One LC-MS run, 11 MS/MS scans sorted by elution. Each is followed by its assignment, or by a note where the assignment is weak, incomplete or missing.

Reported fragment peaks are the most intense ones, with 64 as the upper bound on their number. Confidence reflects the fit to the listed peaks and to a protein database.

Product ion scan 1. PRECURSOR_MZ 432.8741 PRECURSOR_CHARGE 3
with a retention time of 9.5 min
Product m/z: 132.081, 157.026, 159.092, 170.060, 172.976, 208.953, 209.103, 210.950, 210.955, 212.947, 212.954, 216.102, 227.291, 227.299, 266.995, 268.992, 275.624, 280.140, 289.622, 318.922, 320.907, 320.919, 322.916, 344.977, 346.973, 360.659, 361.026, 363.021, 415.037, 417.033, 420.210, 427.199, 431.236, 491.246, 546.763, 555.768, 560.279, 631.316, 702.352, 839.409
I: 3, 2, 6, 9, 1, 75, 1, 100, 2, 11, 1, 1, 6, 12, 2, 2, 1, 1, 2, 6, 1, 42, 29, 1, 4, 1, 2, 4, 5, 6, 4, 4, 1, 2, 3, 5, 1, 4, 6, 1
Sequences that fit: {"WEAAHAAEQQR": "90%"}
Monoisotopic mass: 1295.6007 Da | Precursor error: -0.2 ppm | Organism: Homo sapiens | Stretches of unproven order: Q9-R11
Assignments:
702.352: y6
159.092: Imm-W
555.768: y10++
427.199: p-NH3+++
631.316: y5
420.210: y7++
546.763: y10-H2O++
491.246: y9++
431.236: y3
560.279: y4
839.409: y7

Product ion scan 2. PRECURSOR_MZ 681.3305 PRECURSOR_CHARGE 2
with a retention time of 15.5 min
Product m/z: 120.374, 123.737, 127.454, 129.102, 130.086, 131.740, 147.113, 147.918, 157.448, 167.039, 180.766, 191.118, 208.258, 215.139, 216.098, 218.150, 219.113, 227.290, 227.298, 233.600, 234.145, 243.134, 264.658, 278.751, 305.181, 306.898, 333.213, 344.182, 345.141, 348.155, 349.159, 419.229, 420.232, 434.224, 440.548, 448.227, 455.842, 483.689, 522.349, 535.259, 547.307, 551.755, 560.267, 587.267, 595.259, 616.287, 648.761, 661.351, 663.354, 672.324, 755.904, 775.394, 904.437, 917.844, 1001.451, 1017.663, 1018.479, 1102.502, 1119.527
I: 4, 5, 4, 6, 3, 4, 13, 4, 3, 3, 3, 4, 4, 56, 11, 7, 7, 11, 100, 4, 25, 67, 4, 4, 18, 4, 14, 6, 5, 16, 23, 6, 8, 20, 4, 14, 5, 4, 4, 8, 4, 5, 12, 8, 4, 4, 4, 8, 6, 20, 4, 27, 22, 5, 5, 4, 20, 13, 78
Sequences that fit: {"IETNENNLESAK": "99%"}
Monoisotopic mass: 1360.6470 Da | Precursor error: -0.4 ppm | Organism: Homo sapiens | Stretches of unproven order: I1-E2
Assignments:
1119.527: y10
243.134: b2
215.139: a2
775.394: y7
904.437: y8
1018.479: y9
434.224: y4
672.324: p-H2O++
305.181: y3
147.113: y1
1102.502: y10-NH3
560.267: y10++
216.098: internal TN
661.351: y6
587.267: b5
218.150: y2
344.182: b3
129.102: y1-H2O
1001.451: y9-NH3
551.755: y10-NH3++
345.141: internal ETN
547.307: y5
130.086: y1-NH3

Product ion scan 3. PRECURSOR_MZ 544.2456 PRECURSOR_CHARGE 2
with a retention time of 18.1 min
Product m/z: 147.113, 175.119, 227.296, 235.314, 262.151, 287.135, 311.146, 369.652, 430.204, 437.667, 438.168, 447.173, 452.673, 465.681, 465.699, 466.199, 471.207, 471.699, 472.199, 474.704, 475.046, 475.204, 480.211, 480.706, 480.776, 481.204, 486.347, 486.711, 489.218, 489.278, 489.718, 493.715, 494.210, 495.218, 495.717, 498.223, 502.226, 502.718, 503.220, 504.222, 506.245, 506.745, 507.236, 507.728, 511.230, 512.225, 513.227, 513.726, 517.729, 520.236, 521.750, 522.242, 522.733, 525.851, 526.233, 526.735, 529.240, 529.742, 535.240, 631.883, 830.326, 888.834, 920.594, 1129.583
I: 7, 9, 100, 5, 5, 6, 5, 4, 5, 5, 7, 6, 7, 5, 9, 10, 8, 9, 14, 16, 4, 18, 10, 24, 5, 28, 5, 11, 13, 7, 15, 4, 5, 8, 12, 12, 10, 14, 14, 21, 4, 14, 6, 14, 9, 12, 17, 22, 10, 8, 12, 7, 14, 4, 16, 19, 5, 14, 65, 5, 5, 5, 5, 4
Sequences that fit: no peptide assigned

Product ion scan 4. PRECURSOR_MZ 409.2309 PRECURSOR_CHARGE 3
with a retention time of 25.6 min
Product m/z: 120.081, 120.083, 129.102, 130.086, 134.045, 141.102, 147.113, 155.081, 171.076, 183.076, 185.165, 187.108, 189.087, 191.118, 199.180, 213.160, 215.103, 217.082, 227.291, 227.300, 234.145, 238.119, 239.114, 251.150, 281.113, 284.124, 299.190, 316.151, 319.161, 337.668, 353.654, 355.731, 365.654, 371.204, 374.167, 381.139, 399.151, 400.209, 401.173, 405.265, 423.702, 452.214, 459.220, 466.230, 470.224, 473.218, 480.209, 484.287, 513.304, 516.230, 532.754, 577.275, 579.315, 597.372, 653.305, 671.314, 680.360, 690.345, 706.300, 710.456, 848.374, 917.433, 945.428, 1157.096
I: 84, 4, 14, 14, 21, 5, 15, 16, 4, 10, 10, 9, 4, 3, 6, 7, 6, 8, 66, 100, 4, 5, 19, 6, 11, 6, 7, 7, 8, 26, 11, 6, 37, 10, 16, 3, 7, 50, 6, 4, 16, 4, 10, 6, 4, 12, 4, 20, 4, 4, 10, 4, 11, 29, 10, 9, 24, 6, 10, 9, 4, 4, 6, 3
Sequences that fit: {"EATDVIIIHSK": "99%"}
Monoisotopic mass: 1224.6714 Da | Precursor error: -0.4 ppm | Organism: Homo sapiens | Stretches of unproven order: E1-A2, T3-D4
Assignments:
597.372: y5
484.287: y4
147.113: y1
129.102: y1-H2O
130.086: y1-NH3
371.204: y3
183.076: b2-H2O
710.456: y6
399.151: b4-H2O
299.190: y5++
355.731: y6++
284.124: b3-H2O
405.265: y7++
513.304: y9++
516.230: b5
234.145: y2

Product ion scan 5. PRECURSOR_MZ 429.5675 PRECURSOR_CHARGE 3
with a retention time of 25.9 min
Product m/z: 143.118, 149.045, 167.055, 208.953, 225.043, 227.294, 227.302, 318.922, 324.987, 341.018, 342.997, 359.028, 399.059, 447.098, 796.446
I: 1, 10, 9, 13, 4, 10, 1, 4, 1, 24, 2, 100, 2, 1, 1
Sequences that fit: {"VDYILVYHHK": "60%", "another sequence or form": "40%"}
Assignments:
796.446: y6

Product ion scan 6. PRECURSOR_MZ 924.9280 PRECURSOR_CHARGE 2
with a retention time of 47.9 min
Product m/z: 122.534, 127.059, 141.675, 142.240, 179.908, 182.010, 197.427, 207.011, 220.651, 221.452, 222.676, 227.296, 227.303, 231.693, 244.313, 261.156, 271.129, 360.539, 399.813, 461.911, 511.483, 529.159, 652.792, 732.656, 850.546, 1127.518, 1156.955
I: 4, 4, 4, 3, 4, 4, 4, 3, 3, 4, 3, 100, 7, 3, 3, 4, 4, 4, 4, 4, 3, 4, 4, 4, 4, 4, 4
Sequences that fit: no peptide assigned

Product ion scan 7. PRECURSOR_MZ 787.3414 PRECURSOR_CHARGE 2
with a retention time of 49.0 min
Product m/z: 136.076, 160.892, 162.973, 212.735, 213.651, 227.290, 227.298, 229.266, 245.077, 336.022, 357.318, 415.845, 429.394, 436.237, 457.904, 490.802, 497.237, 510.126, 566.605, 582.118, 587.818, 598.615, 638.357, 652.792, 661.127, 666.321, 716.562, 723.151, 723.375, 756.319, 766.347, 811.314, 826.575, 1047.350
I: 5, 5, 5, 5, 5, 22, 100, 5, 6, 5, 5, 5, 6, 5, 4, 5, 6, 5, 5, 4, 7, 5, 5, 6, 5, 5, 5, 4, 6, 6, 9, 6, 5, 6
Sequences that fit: {"DESVDYVPM[+15.9949]LDM[+15.9949]K": "60%", "another sequence or form": "40%"}
Assignments:
766.347: y6
245.077: b2
136.076: Imm-Y

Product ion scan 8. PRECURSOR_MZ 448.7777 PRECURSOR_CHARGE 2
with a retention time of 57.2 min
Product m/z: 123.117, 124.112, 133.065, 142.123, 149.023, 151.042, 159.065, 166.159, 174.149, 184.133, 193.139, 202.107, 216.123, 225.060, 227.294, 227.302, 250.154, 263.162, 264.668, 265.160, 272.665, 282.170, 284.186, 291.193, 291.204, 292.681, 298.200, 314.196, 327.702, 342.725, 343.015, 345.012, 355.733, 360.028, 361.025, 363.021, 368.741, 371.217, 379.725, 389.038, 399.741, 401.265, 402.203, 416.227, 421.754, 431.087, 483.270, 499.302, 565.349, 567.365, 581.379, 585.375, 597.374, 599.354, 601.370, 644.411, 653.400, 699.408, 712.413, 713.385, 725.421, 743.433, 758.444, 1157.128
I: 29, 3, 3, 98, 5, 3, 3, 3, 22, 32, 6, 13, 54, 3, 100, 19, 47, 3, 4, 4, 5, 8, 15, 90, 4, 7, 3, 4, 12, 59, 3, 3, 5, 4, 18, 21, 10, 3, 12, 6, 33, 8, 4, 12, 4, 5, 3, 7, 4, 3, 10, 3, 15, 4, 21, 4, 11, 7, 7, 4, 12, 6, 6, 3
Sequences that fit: no peptide assigned

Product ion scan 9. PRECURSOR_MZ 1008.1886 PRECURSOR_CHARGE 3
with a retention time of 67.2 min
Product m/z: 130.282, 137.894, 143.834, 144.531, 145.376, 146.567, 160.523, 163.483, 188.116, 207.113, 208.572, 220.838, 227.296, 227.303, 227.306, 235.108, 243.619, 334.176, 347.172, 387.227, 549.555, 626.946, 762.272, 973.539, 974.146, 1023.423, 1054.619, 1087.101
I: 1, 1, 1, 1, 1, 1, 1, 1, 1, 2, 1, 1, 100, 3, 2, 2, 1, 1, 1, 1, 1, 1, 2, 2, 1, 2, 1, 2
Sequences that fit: {"SFVASNDEGVATVGLVSSTGPGGDRVLFVGK": "60%", "another sequence or form": "40%"}
Assignments:
207.113: a2
235.108: b2
1087.101: y23++
973.539: y20++
334.176: b3

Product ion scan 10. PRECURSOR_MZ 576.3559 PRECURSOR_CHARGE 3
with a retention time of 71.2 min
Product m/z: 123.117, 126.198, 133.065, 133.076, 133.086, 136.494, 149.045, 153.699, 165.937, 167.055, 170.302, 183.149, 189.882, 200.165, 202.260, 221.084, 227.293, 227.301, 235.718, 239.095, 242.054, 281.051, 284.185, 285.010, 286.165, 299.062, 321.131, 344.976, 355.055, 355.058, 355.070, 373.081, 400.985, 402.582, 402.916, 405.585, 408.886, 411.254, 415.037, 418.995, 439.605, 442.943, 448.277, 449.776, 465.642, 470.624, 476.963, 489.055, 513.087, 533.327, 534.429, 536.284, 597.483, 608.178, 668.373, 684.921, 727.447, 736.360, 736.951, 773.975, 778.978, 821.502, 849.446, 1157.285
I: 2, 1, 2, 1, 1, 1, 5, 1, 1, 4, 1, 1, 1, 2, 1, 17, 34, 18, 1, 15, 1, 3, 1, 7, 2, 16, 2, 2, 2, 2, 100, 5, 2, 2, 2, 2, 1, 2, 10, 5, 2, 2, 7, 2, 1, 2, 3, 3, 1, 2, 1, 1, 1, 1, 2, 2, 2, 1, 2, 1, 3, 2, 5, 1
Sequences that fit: unknown

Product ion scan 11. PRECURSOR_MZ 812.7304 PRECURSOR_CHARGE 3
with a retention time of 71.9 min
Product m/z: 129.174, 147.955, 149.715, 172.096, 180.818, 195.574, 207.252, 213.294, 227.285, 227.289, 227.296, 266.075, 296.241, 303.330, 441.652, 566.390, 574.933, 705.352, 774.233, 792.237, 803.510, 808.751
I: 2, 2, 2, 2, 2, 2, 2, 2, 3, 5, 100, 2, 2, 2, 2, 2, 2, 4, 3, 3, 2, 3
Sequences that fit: no peptide assigned

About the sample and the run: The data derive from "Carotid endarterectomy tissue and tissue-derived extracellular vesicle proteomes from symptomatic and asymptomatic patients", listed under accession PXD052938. Sample species: Homo sapiens. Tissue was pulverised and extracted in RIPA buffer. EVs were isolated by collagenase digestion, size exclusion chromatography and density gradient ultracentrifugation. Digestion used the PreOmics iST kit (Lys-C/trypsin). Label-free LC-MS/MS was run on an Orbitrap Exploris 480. Peptides were produced with trypsin as the protease. Spectra were acquired by HCD fragmentation; the instrument was Orbitrap Exploris 480.